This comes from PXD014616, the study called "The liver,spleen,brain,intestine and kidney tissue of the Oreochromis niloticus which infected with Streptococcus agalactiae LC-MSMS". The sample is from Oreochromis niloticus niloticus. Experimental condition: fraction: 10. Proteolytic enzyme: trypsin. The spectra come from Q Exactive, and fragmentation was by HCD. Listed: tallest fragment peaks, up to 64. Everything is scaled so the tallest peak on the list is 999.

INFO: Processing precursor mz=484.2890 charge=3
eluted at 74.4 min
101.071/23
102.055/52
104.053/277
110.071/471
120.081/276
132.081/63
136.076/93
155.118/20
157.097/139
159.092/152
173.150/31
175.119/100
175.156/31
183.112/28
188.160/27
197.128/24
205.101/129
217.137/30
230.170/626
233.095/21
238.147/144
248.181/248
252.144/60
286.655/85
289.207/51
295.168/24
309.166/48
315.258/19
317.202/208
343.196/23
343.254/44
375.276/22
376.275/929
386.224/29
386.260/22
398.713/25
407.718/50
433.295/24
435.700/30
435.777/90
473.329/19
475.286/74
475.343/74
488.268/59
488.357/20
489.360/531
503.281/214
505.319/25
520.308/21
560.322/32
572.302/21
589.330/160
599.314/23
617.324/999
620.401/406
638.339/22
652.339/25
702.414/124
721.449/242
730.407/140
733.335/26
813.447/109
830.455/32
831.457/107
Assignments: 104.053 -> imm M, 159.092 -> imm W, 205.101 -> TM-CO internal, 230.170 -> cleaved tag, 233.095 -> TM internal, 289.207 -> a1, 317.202 -> b1, 376.275 -> y1, 475.286 -> a2, 489.360 -> y2, 503.281 -> b2, 589.330 -> a3, 599.314 -> b3-H2O, 617.324 -> b3, 620.401 -> y3, 702.414 -> a4, 721.449 -> y4, 730.407 -> b4, 813.447 -> b5-H2O, 831.457 -> b5
Top candidate: [TMT6plex]-SWNITMLK[TMT6plex]
Probability correct: 99%
PTMs: a TMT 6/10/11-plex tag on the N-terminus and a TMT 6/10/11-plex tag on K8
Formula: C61[13C]8H113N13[15N]2O16S
Intensity explained: 67%
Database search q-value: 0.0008
Protein match: Plectin b (plecb, A0A669E617)
Species: Oreochromis niloticus
Neutral mass: 1449.845 Da
Residues whose order the peaks leave open: none